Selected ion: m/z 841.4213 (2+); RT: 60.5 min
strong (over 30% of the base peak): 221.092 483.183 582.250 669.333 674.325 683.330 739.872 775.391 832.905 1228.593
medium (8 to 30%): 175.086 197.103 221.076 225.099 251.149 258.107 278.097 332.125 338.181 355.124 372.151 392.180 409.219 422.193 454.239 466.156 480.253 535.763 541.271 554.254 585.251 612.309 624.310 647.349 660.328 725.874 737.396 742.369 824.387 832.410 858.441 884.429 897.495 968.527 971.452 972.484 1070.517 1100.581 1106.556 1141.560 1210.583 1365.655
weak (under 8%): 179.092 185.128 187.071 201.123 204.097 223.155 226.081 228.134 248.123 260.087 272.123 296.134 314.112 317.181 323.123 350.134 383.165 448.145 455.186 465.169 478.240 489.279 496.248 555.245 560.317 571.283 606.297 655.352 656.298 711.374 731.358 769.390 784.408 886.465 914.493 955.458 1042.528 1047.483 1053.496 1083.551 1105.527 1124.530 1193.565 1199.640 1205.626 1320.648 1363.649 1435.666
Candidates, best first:
1) [-17.0265]-QNEQVKNFVASHIAN | very high
PTMs: cyclisation to pyroglutamate on the N-terminus; Molecular formula: C73H112N22O24; Calculated monoisotopic mass: 1680.8220 Da; Error: +3.6 ppm; Cleavages seen: 13 of 14; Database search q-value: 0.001; Protein: Apolipoprotein B-100 (APOB, P04114); Protein positions: 585-599; Measured neutral mass: 1680.828 Da
Labelled peaks:
  204.10 y2 +AN
  317.18 y3 +I
  454.24 y4 +H
  541.27 y5 +S
  612.31 y6 +A
  711.37 y7 +V
  858.44 y8 +F
  972.48 y9 +N
  1100.58 y10 +K
  1199.64 y11 +V
  226.08 b2 +[-17.0265]-QN
  355.12 b3 +E
  483.18 b4 +Q
  582.25 b5 +V
  824.39 b7 +KN
  971.45 b8 +F
  1070.52 b9 +V
  535.76 b9²⁺
  1141.56 b10 +A
  571.28 b10²⁺
  1228.59 b11 +S
  1365.66 b12 +H
  683.33 b12²⁺
  739.87 b13²⁺ +I
  775.39 b14²⁺ +A
  187.07 y2-NH3
  955.46 y9-NH3
  478.24 y9-NH3²⁺
  1083.55 y10-NH3
  655.35 y12-H2O²⁺
  465.17 b4-H2O
  466.16 b4-NH3
  1053.50 b9-NH3
  1124.53 b10-NH3
  1210.58 b11-H2O
  674.33 b12-H2O²⁺
  731.36 b13-NH3²⁺
  455.19 a4
  554.25 a5
  1042.53 a9
  832.41 parent-H2O²⁺
  832.91 parent-NH3²⁺
  185.13 IA internal
  197.10 SH-CO internal
  223.16 HI-CO internal
  225.10 SH internal
  228.13 QV internal
  251.15 HI internal
  258.11 EQ internal
  296.13 ASH internal
  338.18 SHI internal
  372.15 NEQ internal
  409.22 ASHI internal
  489.28 VKNF internal

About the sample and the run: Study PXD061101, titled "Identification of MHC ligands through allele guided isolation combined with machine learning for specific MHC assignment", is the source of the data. The sample was obtained from Homo sapiens. Sample conditions: strain: LP-1; material: cell line MHC class I immunopeptides; extract: sequential acetonitrile elution (mix). Prep note: protease digestion skipped. Instrument = Q Exactive; fragmentation = HCD.